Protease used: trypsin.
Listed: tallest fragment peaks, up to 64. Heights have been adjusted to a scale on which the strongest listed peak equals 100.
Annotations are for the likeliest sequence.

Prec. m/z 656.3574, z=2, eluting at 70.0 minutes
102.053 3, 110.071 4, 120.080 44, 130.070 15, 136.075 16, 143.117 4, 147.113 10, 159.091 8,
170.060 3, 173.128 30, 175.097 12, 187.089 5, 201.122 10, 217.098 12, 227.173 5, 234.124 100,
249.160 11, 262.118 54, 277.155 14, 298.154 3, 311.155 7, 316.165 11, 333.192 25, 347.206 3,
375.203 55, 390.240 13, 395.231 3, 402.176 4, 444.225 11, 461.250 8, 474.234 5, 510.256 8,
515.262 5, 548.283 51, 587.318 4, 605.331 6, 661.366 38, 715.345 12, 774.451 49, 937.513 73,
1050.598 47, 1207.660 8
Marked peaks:
120.080  F immonium
136.075  Y immonium
147.113  y1
159.091  W immonium
173.128  internal IS-CO
201.122  internal IS
234.124  a2
249.160  internal LY-CO
262.118  b2
277.155  internal LY
316.165  y2-NH3
333.192  y2
347.206  a3
375.203  b3
390.240  internal LYL
402.176  internal SQW
444.225  y3-NH3
461.250  y3
515.262  internal ISQW
548.283  y4
661.366  y5
774.451  y6
937.513  y7
1050.598  y8
Potential peptides:
- NFLYLISQWK (confidence 99%)
Modifications: none; Error: -1.6 ppm; Explained intensity: 85%; Cleavages seen: 8 of 9; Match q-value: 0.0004; Measured neutral mass: 1310.700 Da; Order not shown by the fragments: N1-F2